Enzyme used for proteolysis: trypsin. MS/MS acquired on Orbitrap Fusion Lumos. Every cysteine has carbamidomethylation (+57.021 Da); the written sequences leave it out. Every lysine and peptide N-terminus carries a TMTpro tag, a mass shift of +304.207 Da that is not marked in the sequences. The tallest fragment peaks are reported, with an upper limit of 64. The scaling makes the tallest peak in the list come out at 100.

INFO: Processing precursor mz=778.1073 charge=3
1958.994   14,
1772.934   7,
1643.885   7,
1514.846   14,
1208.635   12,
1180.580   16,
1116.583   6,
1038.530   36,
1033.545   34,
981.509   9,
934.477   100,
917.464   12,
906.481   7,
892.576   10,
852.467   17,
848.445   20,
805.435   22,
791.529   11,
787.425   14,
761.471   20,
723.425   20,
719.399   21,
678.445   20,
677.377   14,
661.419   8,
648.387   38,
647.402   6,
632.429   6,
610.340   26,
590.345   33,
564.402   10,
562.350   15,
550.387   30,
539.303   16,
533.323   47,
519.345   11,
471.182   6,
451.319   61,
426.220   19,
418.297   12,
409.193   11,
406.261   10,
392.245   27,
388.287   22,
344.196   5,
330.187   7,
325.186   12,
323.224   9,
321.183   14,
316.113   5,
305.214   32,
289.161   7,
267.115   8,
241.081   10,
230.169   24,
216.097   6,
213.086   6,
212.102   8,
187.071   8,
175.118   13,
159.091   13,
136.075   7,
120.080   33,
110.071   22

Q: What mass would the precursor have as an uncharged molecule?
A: 2331.300 Da, which is the difference m/z − 1.00728 multiplied by 3.

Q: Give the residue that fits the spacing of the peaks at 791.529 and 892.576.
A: Gap 101.047: threonine (T), residue mass 101.048.

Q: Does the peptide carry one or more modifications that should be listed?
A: Yes, modified as follows: oxidation on M8.

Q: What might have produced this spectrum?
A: SPTSQEVM[Oxidation]FLTIQVK, 99%

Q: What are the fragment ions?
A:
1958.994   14 [none],
1772.934   7 [none],
1643.885   7 [none],
1514.846   14 [none],
1208.635   12 [none],
1180.580   16 [b8+],
1116.583   6 [b8-CH4SO+],
1038.530   36 [none],
1033.545   34 [b7+],
981.509   9 [none],
934.477   100 [b6+],
917.464   12 [none],
906.481   7 [a6+],
892.576   10 [y5+],
852.467   17 [none],
848.445   20 [none],
805.435   22 [b5+],
791.529   11 [y4+],
787.425   14 [b5-H2O+],
761.471   20 [none],
723.425   20 [none],
719.399   21 [none],
678.445   20 [y3+],
677.377   14 [b4+],
661.419   8 [y3-NH3+],
648.387   38 [none],
647.402   6 [none],
632.429   6 [none],
610.340   26 [none],
590.345   33 [b3+],
564.402   10 [none],
562.350   15 [a3+],
550.387   30 [y2+],
539.303   16 [none],
533.323   47 [none],
519.345   11 [none],
471.182   6 [none],
451.319   61 [y1+],
426.220   19 [none],
418.297   12 [none],
409.193   11 [none],
406.261   10 [none],
392.245   27 [b1+],
388.287   22 [none],
344.196   5 [none],
330.187   7 [none],
325.186   12 [none],
323.224   9 [none],
321.183   14 [none],
316.113   5 [none],
305.214   32 [tag ion],
289.161   7 [none],
267.115   8 [none],
241.081   10 [none],
230.169   24 [none],
216.097   6 [internal SQ],
213.086   6 [none],
212.102   8 [none],
187.071   8 [none],
175.118   13 [none],
159.091   13 [none],
136.075   7 [none],
120.080   33 [Imm-F],
110.071   22 [none]

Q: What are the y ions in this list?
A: y1, y2, y3, y4 and y5.